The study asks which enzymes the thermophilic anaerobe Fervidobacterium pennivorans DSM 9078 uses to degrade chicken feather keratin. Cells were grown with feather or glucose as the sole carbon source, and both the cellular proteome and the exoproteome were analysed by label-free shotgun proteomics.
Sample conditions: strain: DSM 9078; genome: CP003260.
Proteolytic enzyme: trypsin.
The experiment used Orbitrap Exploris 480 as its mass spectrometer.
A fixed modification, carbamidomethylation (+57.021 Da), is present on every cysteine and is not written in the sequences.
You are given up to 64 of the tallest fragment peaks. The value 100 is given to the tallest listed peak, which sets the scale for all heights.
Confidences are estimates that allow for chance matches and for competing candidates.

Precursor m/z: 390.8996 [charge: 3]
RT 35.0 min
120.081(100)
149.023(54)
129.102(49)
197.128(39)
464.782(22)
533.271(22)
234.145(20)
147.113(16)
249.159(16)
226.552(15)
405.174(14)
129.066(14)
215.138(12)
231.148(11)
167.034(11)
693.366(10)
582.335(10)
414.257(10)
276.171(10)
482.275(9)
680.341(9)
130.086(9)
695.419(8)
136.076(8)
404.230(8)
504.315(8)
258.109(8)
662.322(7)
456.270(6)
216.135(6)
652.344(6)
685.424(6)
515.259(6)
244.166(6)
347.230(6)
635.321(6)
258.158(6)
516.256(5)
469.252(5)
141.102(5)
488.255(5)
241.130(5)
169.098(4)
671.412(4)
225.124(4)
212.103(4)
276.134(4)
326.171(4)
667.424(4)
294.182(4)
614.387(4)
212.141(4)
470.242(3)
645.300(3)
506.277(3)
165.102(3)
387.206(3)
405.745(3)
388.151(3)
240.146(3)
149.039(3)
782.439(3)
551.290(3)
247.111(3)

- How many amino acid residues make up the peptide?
  10 residues long.

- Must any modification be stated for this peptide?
  The answer is no.

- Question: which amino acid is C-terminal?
  Lysine, i.e. K.

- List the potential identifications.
  EITRPNLLSK, probability 99%

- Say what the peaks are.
  y1-H2O (129.102), y8^2+ (464.782), y2 (234.145), y1 (147.113), a2 (215.138), b6-H2O (693.366), y7^2+ (414.257), b4-H2O (482.275), y1-NH3 (130.086), y8-NH3^2+ (456.270), y2-H2O (216.135), y3 (347.230), int TRPN (469.252), y6 (671.412), b2-H2O (225.124), b3-H2O (326.171), y7-NH3^2+ (405.745)

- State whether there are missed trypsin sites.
  The peptide contains none.